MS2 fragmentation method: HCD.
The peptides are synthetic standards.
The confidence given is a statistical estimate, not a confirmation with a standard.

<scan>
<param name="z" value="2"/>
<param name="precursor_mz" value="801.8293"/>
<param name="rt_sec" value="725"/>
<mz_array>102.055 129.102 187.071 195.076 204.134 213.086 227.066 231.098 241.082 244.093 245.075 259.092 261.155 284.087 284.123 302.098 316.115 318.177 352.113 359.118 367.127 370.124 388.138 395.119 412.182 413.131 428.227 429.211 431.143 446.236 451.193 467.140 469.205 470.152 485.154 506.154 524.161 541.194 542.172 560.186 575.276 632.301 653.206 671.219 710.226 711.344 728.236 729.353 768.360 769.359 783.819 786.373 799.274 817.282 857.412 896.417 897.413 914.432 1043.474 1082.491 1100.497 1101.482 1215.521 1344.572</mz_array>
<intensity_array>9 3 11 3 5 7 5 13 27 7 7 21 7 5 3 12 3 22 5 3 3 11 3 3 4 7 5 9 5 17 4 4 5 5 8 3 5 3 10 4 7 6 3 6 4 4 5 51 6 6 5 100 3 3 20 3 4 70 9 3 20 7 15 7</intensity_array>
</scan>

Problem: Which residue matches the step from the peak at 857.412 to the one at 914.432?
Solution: They sit 57.020 apart, and that matches glycine (G) (residue mass 57.021).

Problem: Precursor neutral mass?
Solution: The expression (m/z − 1.00728) × 2 evaluates to 1601.644 Da.

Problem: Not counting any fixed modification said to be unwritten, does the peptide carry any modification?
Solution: No modification to report.

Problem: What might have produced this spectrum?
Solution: EEEDGEGAGPGEQGGGK
How sure: firm, 99%

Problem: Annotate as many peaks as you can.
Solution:
y2 +GK	204.134
y3 +G	261.155
y4 +G	318.177
y5 +Q	446.236
y6 +E	575.276
y7 +G	632.301
y8 +P	729.353
y9 +G	786.373
y10 +A	857.412
y10++	429.211
y11 +G	914.432
y12 +E	1043.474
y13 +G	1100.497
y14 +D	1215.521
y15 +E	1344.572
b2 +EE	259.092
b3 +E	388.138
b5 +DG	560.186
b8 +EGA	817.282
y1-H2O	129.102
y8-H2O	711.344
y9-H2O	768.360
y11-H2O	896.417
y11-NH3	897.413
y13-H2O	1082.491
b2-H2O	241.082
b3-H2O	370.124
b4-H2O	485.154
b5-H2O	542.172
b6-H2O	671.219
b7-H2O	728.236
b8-H2O	799.274
a1	102.055
a2	231.098
int(GE)	187.071
int(ED-H2O)	227.066
int(GEG)	244.093
int(ED)	245.075
int(EDG-H2O)	284.087
int(PGE)	284.123
int(EDG)	302.098
int(DGEG)	359.118
int(PGEQ)	412.182
int(EEDG)	431.143
int(PGEQG)	469.205